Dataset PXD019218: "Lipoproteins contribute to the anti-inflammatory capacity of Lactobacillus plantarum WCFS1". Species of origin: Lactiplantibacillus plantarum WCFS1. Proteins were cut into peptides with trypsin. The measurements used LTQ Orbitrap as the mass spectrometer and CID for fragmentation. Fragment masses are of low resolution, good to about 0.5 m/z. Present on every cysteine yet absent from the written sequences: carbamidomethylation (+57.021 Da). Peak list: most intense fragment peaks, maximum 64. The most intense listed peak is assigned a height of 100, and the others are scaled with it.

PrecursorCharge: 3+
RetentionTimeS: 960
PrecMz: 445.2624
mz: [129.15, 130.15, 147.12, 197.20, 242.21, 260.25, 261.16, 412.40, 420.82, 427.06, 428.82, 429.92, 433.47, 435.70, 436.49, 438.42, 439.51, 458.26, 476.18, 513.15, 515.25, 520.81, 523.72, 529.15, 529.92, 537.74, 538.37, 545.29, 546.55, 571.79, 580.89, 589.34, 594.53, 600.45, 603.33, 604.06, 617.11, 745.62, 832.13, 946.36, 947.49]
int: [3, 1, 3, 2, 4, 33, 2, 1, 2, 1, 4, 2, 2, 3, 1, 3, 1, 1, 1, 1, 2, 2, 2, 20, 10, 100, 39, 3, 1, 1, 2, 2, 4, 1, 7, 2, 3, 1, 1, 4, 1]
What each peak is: y1-H2O 129.15; y1 147.12; y2-H2O 242.21; y2 260.25; b10-H2O(2+) or b10-NH3(2+) 529.15; b10(2+) 537.74; y5 589.34; y11(2+) 603.33
Hits:
1) KNSSISKITDIK, probability 99%
Mods: none
Molecular formula: C57H104N16O20
Calculated monoisotopic mass: 1332.7613 Da
Mass error: +3.1 ppm
Intensity explained: 61%
Bonds covered: 4 of 11
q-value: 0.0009
Protein match: Cystine ABC transporter, substrate binding protein (lp_3209, F9UTB5)
Position in protein: 136-147
Organism: Lactiplantibacillus plantarum
Measured neutral mass: 1332.765 Da
Residues the ladder does not order: N2-K7, I8-D10